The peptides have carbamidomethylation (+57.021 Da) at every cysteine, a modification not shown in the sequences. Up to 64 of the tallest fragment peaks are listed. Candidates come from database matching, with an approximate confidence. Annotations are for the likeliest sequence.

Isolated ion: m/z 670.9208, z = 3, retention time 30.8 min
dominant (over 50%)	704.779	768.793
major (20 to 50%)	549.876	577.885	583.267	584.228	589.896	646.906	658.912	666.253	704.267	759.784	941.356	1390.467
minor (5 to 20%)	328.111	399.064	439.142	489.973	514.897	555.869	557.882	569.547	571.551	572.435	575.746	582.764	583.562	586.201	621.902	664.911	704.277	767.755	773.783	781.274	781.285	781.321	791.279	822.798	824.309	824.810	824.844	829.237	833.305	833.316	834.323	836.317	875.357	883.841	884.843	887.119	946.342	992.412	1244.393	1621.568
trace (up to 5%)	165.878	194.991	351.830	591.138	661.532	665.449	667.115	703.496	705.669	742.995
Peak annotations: 666.25 [y4]; 781.29 [y5]; 582.76 [y8 2+]; 704.28 [y9 2+]; 768.79 [y10 2+]; 833.32 [y11 2+]; 883.84 [y12 2+]; 941.36 [y13 2+]; 759.78 [y10-H2O 2+]; 824.31 [y11-H2O 2+]; 824.81 [y11-NH3 2+]; 328.11 [b3-H2O]; 586.20 [b5-H2O]; 829.24 [b6-H2O]; 664.91 [parent-H2O 3+]; 583.27 [y8 2+ iso1]
Sequences that fit:
- EDTEEY(+79.97)NLRDY(+79.97)FEK [almost certain]
PTMs: phosphorylation on Y6 and phosphorylation on Y11
Elemental formula: C81H117N19O37P2
Precursor error: +3.6 ppm
Share of listed intensity explained: 34%
Bonds covered: 8 of 13
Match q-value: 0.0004
Protein's organism: Homo sapiens
Precursor neutral mass: 2009.741 Da

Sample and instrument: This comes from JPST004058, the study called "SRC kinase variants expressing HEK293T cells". Origin (species): Homo sapiens. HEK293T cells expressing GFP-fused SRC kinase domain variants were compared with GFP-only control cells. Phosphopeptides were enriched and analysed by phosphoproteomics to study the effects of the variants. Recorded for this sample: strain: HEK293T; material: cell lysate; extract: TiO2 phosphopeptide enrichment. The digest was prepared with trypsin.